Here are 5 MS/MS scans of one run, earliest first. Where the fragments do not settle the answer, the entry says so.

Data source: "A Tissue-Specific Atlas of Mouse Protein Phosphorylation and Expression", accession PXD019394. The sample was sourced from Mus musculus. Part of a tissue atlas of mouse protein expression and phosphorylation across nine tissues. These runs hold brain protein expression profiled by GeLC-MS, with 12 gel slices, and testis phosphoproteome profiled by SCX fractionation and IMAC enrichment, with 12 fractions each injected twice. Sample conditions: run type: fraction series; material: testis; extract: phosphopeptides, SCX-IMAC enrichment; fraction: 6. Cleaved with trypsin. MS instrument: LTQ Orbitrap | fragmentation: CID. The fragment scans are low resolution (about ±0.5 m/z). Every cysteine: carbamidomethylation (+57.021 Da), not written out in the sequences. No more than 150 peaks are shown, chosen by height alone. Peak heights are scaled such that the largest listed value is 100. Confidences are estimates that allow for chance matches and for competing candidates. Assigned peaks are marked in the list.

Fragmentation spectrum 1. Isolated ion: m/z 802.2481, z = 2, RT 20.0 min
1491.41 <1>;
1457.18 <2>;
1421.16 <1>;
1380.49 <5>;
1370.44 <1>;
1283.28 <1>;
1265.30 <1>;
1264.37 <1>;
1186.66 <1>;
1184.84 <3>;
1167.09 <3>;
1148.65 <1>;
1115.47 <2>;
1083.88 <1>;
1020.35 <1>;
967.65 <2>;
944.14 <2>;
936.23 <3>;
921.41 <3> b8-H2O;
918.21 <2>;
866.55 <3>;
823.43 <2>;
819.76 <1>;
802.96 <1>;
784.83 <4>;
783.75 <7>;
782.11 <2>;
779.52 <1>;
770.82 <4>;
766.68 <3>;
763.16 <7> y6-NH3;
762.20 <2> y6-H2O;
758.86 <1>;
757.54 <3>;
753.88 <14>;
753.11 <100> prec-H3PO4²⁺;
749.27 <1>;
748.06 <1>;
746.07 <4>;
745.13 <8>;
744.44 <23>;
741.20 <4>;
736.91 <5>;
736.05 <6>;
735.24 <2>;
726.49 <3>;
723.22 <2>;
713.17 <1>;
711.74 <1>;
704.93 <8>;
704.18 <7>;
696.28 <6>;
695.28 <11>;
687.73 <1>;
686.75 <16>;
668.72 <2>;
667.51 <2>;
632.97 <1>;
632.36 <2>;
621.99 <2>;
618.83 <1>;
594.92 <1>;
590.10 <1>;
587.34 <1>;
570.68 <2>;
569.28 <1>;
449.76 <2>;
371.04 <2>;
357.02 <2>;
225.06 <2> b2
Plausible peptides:
1) SHDS[Phospho]DDSDYTS[Phospho]SK: 0.15
2) SHDS[Phospho]DDSDYTSS[Phospho]K: 0.15
3) SHDS[Phospho]DDSDYT[Phospho]SSK: 0.10
4) S[Phospho]HDSDDSDYTSS[Phospho]K: 0.10

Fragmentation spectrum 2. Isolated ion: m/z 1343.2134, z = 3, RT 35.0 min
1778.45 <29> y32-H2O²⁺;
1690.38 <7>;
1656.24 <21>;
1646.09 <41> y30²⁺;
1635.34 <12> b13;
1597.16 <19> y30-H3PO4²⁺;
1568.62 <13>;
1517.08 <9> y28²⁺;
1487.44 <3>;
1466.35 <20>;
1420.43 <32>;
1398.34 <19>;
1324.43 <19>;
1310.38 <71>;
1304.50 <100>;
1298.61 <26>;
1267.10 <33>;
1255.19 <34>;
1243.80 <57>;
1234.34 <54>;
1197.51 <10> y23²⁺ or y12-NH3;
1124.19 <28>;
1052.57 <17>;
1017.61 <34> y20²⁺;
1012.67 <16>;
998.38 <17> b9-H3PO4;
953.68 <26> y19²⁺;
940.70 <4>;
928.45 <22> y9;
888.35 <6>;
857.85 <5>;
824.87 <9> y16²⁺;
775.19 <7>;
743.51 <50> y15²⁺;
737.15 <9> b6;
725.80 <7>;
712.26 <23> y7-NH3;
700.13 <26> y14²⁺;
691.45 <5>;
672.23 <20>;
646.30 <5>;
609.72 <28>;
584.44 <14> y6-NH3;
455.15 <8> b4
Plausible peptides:
1) NNPES[Phospho]DEETNT[Phospho]DEETEQSAVYSPSANTAKQPTNAAK: 0.35
2) NNPES[Phospho]DEETNTDEET[Phospho]EQSAVYSPSANTAKQPTNAAK: 0.20
3) NNPES[Phospho]DEET[Phospho]NTDEETEQSAVYSPSANTAKQPTNAAK: 0.15
4) NNPES[Phospho]DEETNTDEETEQS[Phospho]AVYSPSANTAKQPTNAAK: 0.05

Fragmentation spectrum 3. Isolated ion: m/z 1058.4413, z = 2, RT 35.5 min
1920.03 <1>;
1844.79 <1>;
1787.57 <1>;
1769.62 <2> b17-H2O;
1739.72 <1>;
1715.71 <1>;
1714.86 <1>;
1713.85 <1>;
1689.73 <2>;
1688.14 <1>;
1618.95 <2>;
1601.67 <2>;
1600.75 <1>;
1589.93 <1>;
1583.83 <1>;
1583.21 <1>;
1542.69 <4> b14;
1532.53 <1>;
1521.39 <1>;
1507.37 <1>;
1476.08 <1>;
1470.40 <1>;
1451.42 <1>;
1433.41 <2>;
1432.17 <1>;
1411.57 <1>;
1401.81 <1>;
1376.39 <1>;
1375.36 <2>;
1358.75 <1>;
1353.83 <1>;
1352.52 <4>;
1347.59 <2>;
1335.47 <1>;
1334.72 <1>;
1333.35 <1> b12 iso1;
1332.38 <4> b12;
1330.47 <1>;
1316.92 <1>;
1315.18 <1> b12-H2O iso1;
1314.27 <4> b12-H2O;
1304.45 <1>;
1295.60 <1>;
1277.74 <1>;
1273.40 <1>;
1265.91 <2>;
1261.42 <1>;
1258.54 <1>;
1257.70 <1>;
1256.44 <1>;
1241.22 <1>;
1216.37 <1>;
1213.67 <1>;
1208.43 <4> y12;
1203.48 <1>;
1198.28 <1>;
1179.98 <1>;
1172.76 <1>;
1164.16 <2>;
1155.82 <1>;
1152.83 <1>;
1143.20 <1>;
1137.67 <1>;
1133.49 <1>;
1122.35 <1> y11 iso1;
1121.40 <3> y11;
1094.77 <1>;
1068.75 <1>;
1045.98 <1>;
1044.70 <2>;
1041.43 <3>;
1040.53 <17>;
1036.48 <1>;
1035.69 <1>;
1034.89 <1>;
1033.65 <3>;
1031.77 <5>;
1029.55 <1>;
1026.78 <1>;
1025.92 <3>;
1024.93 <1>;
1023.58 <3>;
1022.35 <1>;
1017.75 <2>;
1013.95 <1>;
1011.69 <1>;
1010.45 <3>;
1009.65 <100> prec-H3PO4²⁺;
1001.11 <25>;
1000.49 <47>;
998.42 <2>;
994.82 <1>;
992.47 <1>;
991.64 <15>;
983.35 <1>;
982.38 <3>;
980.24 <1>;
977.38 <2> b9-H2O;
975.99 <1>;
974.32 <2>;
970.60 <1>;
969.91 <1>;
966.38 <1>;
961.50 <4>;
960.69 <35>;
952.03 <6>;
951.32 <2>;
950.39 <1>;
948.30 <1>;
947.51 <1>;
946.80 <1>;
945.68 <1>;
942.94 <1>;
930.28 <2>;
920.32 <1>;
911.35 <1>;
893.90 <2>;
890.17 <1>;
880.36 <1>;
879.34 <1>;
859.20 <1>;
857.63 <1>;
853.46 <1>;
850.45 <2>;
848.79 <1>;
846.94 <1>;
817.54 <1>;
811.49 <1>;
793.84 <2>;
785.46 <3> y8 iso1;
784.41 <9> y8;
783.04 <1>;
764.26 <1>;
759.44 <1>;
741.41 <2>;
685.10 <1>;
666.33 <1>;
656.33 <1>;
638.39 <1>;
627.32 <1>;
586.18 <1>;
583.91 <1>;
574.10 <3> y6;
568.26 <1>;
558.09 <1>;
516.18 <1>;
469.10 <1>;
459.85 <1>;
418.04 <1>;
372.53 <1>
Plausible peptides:
1) S[Phospho]RSSSVGS[Phospho]SSSYPISSAGPR: 0.10
2) SRSSS[Phospho]VGS[Phospho]SSSYPISSAGPR: 0.10
3) S[Phospho]RSSS[Phospho]VGSSSSYPISSAGPR: 0.10
4) SRS[Phospho]SSVGS[Phospho]SSSYPISSAGPR: 0.10

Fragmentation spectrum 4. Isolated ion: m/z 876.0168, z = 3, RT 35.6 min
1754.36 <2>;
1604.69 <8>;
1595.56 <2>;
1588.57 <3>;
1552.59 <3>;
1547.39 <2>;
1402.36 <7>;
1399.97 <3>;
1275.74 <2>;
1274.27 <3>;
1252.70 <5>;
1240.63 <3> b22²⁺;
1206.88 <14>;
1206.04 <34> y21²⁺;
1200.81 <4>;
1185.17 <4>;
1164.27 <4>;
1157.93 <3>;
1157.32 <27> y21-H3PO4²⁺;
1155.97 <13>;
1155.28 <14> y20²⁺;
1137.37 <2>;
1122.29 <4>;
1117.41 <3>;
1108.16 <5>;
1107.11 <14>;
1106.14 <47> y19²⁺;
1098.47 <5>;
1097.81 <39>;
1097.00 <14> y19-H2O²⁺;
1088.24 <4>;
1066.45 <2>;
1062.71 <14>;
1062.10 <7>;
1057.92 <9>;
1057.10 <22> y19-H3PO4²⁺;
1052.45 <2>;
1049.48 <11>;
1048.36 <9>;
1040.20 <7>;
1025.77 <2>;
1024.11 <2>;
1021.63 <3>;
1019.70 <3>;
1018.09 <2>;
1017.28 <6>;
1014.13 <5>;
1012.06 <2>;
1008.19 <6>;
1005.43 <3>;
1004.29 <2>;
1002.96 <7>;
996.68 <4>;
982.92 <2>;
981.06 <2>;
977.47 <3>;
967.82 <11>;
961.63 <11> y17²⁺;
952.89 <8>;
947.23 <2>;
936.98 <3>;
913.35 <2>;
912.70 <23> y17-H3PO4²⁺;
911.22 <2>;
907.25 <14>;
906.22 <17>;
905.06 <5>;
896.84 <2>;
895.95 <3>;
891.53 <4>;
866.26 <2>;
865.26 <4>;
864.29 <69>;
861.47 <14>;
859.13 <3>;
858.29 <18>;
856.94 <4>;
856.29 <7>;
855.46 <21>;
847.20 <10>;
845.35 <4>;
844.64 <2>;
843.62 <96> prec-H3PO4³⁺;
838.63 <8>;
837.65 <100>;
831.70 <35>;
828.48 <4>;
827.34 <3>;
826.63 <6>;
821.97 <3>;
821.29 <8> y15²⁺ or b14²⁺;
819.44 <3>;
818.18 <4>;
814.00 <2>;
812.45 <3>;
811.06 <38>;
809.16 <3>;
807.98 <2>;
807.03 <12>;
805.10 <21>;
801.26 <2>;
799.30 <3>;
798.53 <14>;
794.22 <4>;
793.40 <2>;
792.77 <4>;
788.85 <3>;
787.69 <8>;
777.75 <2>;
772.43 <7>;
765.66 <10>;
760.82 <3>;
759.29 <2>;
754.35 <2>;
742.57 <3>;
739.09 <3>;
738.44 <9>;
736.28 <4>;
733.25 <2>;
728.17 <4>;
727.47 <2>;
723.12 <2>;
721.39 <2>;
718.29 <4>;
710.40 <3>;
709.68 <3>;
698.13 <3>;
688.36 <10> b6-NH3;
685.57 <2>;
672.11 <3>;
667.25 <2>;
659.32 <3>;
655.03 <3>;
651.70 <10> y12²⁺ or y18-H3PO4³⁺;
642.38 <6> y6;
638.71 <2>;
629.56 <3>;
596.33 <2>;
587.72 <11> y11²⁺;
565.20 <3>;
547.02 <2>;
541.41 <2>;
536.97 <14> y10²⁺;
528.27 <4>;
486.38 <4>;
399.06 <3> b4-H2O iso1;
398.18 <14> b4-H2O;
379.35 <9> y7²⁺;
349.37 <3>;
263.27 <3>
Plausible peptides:
1) NTTVCEIS[Phospho]S[Phospho]GDETSDIDRPGGQK: 0.85
2) NTTVCEIS[Phospho]SGDET[Phospho]SDIDRPGGQK: 0.05
Modified residues: phosphorylation on S8 and phosphorylation on S9
Chemical formula: C97H162N30O49P2S
Taxon: Mus musculus

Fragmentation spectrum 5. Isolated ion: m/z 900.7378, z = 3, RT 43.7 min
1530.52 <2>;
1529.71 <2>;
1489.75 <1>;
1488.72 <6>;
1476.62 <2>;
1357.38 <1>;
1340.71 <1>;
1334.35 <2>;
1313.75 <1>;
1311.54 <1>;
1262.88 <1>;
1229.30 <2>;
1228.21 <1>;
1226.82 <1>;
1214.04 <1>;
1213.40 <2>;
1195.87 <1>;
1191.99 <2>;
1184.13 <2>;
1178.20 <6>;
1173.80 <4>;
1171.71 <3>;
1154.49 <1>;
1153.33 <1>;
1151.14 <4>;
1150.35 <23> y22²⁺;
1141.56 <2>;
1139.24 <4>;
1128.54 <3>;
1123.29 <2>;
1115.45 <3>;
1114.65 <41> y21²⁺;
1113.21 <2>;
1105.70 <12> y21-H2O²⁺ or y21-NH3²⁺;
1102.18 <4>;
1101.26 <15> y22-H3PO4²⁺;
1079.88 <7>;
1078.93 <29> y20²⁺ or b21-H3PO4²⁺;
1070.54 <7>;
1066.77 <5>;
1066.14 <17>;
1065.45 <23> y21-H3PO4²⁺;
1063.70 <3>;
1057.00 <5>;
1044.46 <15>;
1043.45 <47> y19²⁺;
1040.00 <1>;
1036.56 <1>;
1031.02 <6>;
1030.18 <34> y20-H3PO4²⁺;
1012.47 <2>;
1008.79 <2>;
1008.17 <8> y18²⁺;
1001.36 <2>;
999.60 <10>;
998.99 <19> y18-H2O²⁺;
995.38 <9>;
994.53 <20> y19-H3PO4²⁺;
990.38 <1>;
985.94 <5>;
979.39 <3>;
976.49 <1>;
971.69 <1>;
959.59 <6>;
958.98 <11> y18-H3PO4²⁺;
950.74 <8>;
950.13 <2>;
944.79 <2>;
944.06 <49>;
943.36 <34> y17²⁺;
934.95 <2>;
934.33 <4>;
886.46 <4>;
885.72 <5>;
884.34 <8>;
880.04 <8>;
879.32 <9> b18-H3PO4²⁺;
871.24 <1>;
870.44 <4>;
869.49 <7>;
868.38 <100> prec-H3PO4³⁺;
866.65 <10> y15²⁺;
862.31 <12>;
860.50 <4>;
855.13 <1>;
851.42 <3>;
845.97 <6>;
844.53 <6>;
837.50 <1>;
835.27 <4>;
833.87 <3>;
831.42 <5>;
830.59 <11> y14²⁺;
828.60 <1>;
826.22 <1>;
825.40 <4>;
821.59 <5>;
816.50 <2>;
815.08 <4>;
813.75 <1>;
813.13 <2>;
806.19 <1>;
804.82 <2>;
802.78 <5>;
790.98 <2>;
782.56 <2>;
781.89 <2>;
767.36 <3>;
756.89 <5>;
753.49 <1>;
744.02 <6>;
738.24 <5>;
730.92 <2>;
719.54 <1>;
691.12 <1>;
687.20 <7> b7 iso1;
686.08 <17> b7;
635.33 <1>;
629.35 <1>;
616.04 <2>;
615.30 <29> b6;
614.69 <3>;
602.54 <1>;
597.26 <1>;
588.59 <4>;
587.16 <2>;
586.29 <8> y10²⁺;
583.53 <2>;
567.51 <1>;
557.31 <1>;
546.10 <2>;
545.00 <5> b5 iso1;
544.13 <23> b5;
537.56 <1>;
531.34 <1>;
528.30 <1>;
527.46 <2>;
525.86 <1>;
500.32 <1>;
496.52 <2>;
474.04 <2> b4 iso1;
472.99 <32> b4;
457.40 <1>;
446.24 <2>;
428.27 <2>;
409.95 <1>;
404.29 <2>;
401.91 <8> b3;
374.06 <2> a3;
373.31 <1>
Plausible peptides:
1) [Acetyl]-MDLAAAAEPGAGS[Phospho]QHPEVRDEVAEK: 0.99
Modified residues: acetylation on the N-terminus and phosphorylation on S13
Chemical formula: C109H175N32O44PS
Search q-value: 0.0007
Taxon: Mus musculus